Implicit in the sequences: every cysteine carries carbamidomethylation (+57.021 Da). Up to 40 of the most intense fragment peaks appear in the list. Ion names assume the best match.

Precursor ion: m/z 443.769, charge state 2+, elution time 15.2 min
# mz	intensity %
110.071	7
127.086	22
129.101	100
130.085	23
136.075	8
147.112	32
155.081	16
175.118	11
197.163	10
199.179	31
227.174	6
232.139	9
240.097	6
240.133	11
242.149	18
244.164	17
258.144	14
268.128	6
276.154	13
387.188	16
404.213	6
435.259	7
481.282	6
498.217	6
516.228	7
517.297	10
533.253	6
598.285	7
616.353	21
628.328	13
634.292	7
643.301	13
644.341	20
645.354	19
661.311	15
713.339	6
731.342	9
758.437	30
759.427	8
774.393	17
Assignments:
- 147.112: y1 +K
- 276.154: y2 +E
- 404.213: y3 +Q
- 517.297: y4 +I
- 645.354: y5 +Q
- 758.437: y6 +L
- 129.101: y1-H2O
- 130.085: y1-NH3
- 258.144: y2-H2O
- 387.188: y3-NH3
- 628.328: y5-NH3
- 435.259: p-NH3^2
First choice: KLQIQEK
Reliability: very high, 98%
PTMs: none; Share of listed intensity explained: 46%; Cleavages seen: 6 of 6; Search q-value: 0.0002; Measured neutral mass: 885.523 Da; Order taken from the database: none

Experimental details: Organism(s): Homo sapiens. Sample conditions: strain: A549; material: cell lysate immunoprecipitate; extract: anti-FLAG immunoprecipitation. The peptides result from digestion with trypsin. MS2 spectra: HCD, acquired on Orbitrap Exploris 480.